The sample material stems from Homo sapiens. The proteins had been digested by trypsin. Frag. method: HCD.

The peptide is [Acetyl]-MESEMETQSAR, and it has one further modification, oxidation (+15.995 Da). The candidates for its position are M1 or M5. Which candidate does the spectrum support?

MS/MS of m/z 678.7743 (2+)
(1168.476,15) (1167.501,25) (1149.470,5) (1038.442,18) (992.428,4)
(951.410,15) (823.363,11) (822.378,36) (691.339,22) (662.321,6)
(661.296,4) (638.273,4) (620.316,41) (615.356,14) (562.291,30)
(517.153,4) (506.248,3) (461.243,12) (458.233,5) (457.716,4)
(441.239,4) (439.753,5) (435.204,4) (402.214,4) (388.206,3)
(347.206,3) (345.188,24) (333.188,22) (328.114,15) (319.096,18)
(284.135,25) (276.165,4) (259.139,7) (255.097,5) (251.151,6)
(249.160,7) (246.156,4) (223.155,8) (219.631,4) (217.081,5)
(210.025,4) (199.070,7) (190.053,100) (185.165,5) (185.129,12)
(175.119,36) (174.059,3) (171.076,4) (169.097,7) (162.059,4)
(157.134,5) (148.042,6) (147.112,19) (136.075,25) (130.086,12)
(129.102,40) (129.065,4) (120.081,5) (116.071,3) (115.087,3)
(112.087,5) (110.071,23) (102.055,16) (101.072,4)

So it is M1: [Acetyl]-M[Oxidation]ESEMETQSAR. Take b1 at 190.053, y7 at 822.378 and y10 at 1167.501: this evidence fits M1 and not M5.

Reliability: confident
Assignments: immonium Q (101.072) | immonium E (102.055) | immonium R-NH3 (112.087) | a1 (162.059) | y1 (175.119) | b1 (190.053) | int ES-H2O (199.070) | int ES (217.081) | y2 (246.156) | b2-CH4SO (255.097) | b2 (319.096) | y3 (333.188) | y4 (461.243) | b4-H2O (517.153) | y5 (562.291) | y6 (691.339) | y7 (822.378) | y8 (951.410) | y9 (1038.442) | y10-H2O (1149.470) | y10 (1167.501)